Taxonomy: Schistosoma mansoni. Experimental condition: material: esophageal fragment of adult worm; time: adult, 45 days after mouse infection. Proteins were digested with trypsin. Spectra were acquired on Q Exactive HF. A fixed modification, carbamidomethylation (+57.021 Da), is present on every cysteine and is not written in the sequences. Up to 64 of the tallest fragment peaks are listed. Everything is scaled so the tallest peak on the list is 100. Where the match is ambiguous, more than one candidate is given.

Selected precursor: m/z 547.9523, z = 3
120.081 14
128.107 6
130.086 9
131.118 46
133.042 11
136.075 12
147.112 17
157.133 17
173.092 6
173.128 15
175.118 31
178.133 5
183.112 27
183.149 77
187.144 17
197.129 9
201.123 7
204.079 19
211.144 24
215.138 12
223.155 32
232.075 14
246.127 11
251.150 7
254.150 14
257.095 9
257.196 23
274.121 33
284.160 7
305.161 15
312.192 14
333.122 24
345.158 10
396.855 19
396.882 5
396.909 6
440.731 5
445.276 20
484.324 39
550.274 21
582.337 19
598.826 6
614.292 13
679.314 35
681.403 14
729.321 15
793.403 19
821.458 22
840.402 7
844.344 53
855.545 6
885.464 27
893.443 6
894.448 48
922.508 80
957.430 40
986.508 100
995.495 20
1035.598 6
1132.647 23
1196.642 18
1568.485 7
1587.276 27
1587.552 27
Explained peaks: 130.086 -> y1-NH3 | 133.042 -> immonium C(cam) | 147.112 -> y1 | 246.127 -> a2 | 274.121 -> b2 | 312.192 -> int. TPI | 333.122 -> int. CAT | 345.158 -> b3 | 445.276 -> y4 | 582.337 -> y5 | 598.826 -> y11++ | 681.403 -> y6 | 821.458 -> y8-CH4SO | 885.464 -> y8 | 922.508 -> y9-CH4SO | 986.508 -> y9 | 1035.598 -> y10-CH4SO | 1132.647 -> y11-CH4SO | 1196.642 -> y11
Plausible peptides:
1) ICATPITGM(ox)VHAQVK, probability 99%
Formula: C70H120N20O21S2
Error: -1.7 ppm
Share of listed intensity explained: 34%
Order not fixed by the main ion series: I1-C2, P5-I6, G8-M9, A12-V14
Another precursor seems to contribute: HIDDEYFR, charge 2, m/z 547.75; its peaks: 175.118 -> y1 | 251.150 -> b2 | 614.292 -> y4 | 729.321 -> y5 | 844.344 -> y6 | 957.430 -> y7